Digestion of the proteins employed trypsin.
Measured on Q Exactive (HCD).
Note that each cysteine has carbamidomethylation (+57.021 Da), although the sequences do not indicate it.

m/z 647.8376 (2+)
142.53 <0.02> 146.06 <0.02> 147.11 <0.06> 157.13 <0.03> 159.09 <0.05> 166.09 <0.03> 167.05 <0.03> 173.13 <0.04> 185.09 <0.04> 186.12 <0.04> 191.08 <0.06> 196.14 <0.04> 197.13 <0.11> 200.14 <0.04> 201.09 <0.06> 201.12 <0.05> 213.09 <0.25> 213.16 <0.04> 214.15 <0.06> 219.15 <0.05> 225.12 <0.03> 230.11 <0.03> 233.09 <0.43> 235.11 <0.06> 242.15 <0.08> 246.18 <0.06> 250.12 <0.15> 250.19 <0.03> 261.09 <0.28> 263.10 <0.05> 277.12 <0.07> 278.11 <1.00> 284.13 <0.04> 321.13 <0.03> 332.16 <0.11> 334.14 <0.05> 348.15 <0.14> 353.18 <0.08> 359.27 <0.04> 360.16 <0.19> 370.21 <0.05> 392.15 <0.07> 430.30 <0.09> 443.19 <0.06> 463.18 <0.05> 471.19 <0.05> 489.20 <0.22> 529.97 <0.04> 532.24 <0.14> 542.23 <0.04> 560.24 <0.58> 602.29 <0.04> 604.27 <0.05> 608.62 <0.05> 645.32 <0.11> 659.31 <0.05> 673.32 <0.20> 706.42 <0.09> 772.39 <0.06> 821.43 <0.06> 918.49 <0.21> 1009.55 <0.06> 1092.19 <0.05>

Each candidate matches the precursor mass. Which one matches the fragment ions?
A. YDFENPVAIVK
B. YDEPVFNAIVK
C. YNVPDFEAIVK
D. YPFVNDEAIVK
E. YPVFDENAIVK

Choice C, YNVPDFEAIVK. Count the b and y ions that match: 4 for A, 5 for B, 8 for C, 4 for D and 4 for E.

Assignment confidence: 99%
Ions assigned: y1 +K 147.11 | y2 +V 246.18 | y3 +I 359.27 | y4 +A 430.30 | y6 +FE 706.42 | y7 +D 821.43 | y8 +P 918.49 | b2 +YN 278.11 | b2-NH3 261.09 | b3-NH3 360.16 | a2 250.12 | internal-FEA 348.15 | internal-DFE 392.15 | internal-DFEA 463.18 | internal-PDFE 489.20 | internal-PDFEA 560.24 | internal-PDFEAI 673.32